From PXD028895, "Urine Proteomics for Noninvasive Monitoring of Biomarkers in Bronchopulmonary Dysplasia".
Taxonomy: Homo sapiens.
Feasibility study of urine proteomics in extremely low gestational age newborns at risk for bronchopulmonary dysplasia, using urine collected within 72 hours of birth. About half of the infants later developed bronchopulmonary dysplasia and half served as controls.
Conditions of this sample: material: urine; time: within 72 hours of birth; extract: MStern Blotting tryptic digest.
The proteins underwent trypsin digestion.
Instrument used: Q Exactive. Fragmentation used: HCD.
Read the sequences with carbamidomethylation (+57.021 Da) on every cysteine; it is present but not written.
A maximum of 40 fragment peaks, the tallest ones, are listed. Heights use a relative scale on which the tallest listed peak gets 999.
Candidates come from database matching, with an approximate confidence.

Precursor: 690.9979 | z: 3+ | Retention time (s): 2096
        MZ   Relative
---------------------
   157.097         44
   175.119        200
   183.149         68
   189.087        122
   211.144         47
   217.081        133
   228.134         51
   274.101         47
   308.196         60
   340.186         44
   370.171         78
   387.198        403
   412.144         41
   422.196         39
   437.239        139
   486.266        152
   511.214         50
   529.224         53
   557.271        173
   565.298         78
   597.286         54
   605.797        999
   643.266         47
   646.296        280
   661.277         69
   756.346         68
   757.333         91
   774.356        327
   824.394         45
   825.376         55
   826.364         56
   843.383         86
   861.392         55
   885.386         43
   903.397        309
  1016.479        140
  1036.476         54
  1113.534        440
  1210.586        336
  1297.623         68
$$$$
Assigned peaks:
y1+ +R: 175.119
y3+ +PD: 387.198
y4+ +V: 486.266
y5+ +C: 646.296
y7+ +EQ: 903.397
y8+ +L: 1016.479
y9+ +P: 1113.534
y9++: 557.271
y10+ +P: 1210.586
y10++: 605.797
b2+ +SE: 217.081
b3+ +G: 274.101
b7+: 661.277
b8+ +L: 774.356
b9+ +S: 861.392
b13+: 1297.623
y3-NH3+: 370.171
y7-H2O+: 885.386
y10-NH3++: 597.286
b6-H2O+: 529.224
b7-H2O+: 643.266
b8-H2O+: 756.346
b8-NH3+: 757.333
b9-H2O+: 843.383
a2+: 189.087
internal PL-CO: 183.149
internal PL: 211.144
internal NL: 228.134
internal PPL: 308.196
internal PLE: 340.186
internal PPLE: 437.239
internal PPLEQ: 565.298
Suggested sequence: SEGSSVNLSPPLEQCVPDR
Assignment confidence: 99%
Modifications: only the fixed ones
Theoretical neutral mass: 2069.9688 Da
Precursor error: +1.5 ppm
Cleavages seen: 13 of 18
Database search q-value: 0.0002
Taxon: Homo sapiens
Observed mass: 2069.972 Da